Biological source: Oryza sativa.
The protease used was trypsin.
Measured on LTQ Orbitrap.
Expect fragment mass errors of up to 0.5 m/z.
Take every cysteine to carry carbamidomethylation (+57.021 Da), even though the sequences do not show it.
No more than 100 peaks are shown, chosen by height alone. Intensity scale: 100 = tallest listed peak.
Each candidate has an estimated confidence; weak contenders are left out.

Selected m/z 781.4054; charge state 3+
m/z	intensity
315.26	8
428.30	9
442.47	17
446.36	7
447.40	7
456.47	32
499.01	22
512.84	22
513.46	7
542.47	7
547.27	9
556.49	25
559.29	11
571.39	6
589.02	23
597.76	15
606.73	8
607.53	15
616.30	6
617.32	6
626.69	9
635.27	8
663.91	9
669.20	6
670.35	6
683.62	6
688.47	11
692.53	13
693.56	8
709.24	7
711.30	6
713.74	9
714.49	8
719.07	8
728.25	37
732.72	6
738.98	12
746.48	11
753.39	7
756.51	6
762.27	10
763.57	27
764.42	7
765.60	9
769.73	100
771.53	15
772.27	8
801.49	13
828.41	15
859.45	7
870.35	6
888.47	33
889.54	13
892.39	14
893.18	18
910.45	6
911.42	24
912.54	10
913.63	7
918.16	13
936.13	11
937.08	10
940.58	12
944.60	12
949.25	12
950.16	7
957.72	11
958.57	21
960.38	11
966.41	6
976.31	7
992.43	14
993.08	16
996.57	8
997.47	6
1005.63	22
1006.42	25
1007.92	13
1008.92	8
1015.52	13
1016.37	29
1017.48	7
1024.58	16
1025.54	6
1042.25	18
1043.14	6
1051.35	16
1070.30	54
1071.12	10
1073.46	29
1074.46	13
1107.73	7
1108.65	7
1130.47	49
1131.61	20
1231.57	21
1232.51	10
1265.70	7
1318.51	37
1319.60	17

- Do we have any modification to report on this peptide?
  No modifications to list.

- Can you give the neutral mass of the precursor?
  Subtract 1.00728 from the m/z and multiply the result by 3: 2341.194 Da.

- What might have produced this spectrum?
  AGLADKMSHISTGGGASLELLEGK
Assignment confidence: 0.99

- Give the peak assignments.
  * 1070.30 = b22^2
* 1130.47 = y12
* 728.25 = b16^2
* 1318.51 = y14
* 888.47 = y8
* 456.47 = b9^2
* 1073.46 = y11
* 1016.37 = y10
* 1006.42 = b10-H2O or y20-H2O^2
* 911.42 = b9
* 512.84 = b10^2
* 1005.63 = b21^2
* 1231.57 = y13
* 1131.61 = y12 iso1
* 1319.60 = y14 iso1
* 1051.35 = y21^2
* 1024.58 = b10
* 771.53 = b17^2
* 828.41 = y17^2 or b18^2
* 892.39 = b19^2
* 889.54 = y8 iso1
* 1074.46 = y11 iso1
* 1015.52 = y20^2
* 801.49 = y7
* 692.53 = b15^2
* 688.47 = y6
* 559.29 = y5
* 912.54 = b9 iso1
* 1232.51 = y13 iso1
* 428.30 = b5 or y4-H2O
* 663.91 = b14^2
* 635.27 = b13^2
* 606.73 = b12^2
* 446.36 = y4
* 1017.48 = y10 iso1
* 1107.73 = y22^2
* 616.30 = y13^2
* 870.35 = y8-H2O
* 669.20 = b7-H2O
* 1025.54 = b10 iso1

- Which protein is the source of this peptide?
  Phosphoglycerate kinase (Os02g0169300, B9EZR6), residues 368 to 391; the same sequence is also encoded elsewhere (other genes: 1).

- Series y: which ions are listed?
  y4, y5, y6, y7, y8, y10, y11, y12, y13, y14, y20, y21 and y22.

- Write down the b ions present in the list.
  b9, b10, b12, b13, b14, b15, b16, b17, b19, b21 and b22.

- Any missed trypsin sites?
  1, C-terminal to K6.